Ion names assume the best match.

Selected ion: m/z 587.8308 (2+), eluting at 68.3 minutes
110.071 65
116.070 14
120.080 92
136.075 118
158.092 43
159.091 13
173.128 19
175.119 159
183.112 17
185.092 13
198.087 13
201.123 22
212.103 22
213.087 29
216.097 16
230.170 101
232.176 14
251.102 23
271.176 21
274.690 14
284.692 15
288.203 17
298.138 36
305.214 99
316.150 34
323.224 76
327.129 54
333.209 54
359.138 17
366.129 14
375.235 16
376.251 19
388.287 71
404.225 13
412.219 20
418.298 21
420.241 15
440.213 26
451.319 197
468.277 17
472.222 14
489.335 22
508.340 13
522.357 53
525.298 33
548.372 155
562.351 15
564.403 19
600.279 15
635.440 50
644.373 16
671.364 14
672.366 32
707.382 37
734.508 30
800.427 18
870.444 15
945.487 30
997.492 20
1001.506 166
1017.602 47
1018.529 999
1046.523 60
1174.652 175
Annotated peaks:
  1174.652 precursor
  175.119 y1
  136.075 imm Y
  305.214 whole tag
  120.080 imm F
  158.092 y1-NH3
  707.382 y6
  525.298 b2
  672.366 b3
  271.176 y2-NH3
  800.427 b4
  468.277 b1
  288.203 y2
  375.235 y3
  644.373 a3
Leading candidate: [TMTpro]-YGFQSLR
Certainty: 0.99
Modified residues: a TMTpro tag on the N-terminus
Chemical formula: C48[13C]7H84N12[15N]2O14
Monoisotopic mass: 1173.6467 Da
Share of listed intensity explained: 24%
Bonds covered: 6 of 6
From protein: Prenylcysteine oxidase 1 (Pcyox1, Q9CQF9)
Species: Mus musculus
Measured neutral mass: 1173.647 Da
Order taken from the database: none

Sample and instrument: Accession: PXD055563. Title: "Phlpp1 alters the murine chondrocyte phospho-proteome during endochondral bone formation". The sample comes from Mus musculus. Conditions of this sample: material: chondrocytes; extract: total protein (unenriched); fraction: 10. The proteins were cleaved with trypsin. Source instrument: Orbitrap Fusion Lumos.